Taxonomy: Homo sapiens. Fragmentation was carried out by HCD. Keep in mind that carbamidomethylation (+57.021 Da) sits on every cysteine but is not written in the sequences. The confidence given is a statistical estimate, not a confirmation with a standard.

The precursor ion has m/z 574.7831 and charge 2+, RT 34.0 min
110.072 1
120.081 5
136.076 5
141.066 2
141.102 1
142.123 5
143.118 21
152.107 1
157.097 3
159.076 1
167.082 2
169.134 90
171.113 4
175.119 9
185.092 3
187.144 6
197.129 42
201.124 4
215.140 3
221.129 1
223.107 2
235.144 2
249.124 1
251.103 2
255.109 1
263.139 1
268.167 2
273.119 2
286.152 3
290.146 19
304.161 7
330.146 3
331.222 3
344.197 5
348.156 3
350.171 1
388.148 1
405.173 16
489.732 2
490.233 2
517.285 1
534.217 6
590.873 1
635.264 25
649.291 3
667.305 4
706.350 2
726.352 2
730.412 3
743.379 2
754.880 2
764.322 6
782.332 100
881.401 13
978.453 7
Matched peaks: 120.081 -> immonium F; 143.118 -> a2; 169.134 -> int PV-CO; 171.113 -> b2; 197.129 -> int PV; 221.129 -> int FT-CO; 249.124 -> int FT; 268.167 -> b3; 273.119 -> y2-NH3; 290.146 -> y2; 344.197 -> int PVF; 388.148 -> y3-NH3; 405.173 -> y3; 489.732 -> y8(2+); 534.217 -> y4; 635.264 -> y5; 764.322 -> y6-H2O; 782.332 -> y6; 881.401 -> y7; 978.453 -> y8
Candidate: GIPVFTEDRD (99%)
Chemical formula: C50H77N13O18 | Matched intensity: 79% | Backbone bonds with an ion: 7 of 9 | Neutral mass: 1147.552 Da | Residues whose order the peaks leave open: G1-I2, R9-D10